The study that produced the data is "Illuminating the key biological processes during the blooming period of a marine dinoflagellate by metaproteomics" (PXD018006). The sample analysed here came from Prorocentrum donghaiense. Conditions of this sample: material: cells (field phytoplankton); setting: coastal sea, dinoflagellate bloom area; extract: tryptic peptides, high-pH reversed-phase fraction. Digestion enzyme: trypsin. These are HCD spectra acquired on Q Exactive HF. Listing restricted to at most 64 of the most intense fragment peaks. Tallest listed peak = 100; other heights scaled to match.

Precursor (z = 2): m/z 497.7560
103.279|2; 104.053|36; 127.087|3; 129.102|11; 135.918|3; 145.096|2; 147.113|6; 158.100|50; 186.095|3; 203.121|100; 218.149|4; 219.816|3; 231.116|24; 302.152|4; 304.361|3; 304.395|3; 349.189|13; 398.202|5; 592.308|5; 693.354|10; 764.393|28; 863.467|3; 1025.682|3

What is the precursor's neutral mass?
993.497 Da; that is (m/z − 1.00728) times 2.

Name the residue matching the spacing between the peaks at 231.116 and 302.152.
It works out to 71.036, which fits alanine (A) (residue mass 71.037).

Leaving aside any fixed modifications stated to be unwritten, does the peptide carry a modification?
No, there is none to report.

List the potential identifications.
MVATGSVMAK 99%

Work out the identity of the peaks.
104.053 Imm-M | 129.102 y1-H2O | 147.113 y1 | 203.121 a2 | 218.149 y2 | 231.116 b2 | 302.152 b3 | 349.189 y3 | 592.308 y6 | 693.354 y7 | 764.393 y8 | 863.467 y9

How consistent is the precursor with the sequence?
The theoretical value, m/z 497.7566, yields a relative error of -1.3 ppm.

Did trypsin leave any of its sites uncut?
No, none.

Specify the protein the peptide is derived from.
Granule-bound starch synthase 1, chloroplastic/amyloplastic (PCOR1329_LOCUS80560, A0ABN9XWZ1, Prorocentrum cordatum), residues 165 to 174 (shared; other genes: 1).

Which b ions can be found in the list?
b2 and b3.